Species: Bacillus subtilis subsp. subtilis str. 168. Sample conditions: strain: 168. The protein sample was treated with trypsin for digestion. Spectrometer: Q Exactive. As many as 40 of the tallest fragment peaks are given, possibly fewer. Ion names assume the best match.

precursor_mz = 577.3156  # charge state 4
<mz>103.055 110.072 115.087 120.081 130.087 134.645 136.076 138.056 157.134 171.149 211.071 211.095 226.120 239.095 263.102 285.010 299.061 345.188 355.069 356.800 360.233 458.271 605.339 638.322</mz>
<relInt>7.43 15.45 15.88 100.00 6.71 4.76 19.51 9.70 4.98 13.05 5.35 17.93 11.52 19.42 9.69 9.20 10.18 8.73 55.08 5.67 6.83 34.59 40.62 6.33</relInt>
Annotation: 360.233 [y(3) +GRK]; 638.322 [y(5) +YD]; 345.188 [b(3) +RST]; 458.271 [b(4) +I]; 605.339 [b(5) +F]; 130.087 [y(1)-17]; 226.120 [int. PQ]; 110.072 [immonium H]; 120.081 [immonium F]; 136.076 [immonium Y]
Putative peptide: RSTIFPQFIGHTIAVYDGRK
P(correct): 90%
Chemical formula: C106H164N30O28; Theoretical neutral mass: 2305.2331 Da; Error: +0.1 ppm; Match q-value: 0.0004; Protein: Small ribosomal subunit protein uS19 (rpsS, P21476); Protein positions: 37-56; Protein's organism: Bacillus subtilis; Precursor neutral mass: 2305.233 Da